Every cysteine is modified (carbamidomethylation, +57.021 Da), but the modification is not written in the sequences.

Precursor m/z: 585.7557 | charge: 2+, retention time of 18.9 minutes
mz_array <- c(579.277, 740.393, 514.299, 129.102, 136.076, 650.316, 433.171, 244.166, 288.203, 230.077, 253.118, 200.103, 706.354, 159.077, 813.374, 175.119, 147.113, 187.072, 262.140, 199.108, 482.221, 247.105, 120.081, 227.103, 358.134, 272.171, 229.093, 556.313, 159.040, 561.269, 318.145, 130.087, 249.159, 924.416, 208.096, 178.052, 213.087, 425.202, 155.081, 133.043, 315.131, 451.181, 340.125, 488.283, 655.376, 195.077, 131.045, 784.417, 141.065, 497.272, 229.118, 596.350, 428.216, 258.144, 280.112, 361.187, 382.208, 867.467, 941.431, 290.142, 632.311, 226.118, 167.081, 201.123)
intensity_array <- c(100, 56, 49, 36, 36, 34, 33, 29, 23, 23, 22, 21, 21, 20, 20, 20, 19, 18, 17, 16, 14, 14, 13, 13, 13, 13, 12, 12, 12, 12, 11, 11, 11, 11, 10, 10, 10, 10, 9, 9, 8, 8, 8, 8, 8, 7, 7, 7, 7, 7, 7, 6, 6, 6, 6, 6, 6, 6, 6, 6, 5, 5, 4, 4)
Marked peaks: 579.277 y5 | 129.102 y1-H2O | 136.076 Y immonium | 650.316 y6 | 433.171 PGYD internal | 230.077 b2 | 813.374 y7 | 147.113 y1 | 262.140 y2 | 482.221 y4 | 358.134 b3 | 159.040 b1 | 561.269 y5-H2O | 318.145 PGY internal | 130.087 y1-NH3 | 924.416 y8-NH3 | 425.202 y3 | 340.125 b3-H2O | 131.045 a1 | 941.431 y8 | 290.142 y5^2 | 632.311 y6-H2O | 226.118 APG internal
Proposed sequence: [Carbamyl]-DAQYAPGYDK
Chance of being right: 0.90
Molecular formula: C51H71N13O19
Calculated monoisotopic mass: 1169.4989 Da
Explained intensity: 45%
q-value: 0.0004
Protein match: Complement factor B (CFB, P00751)
Residues: 659-668
Taxon: Homo sapiens
Residues whose order the peaks leave open: none

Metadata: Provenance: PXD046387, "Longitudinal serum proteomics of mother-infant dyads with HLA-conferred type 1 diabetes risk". The analysed material came from Homo sapiens. Sample details: material: serum; clinical group: HLA-conferred type 1 diabetes risk. Peptides were produced with trypsin as the protease. Fragmentation: HCD; instrument: Q Exactive HF.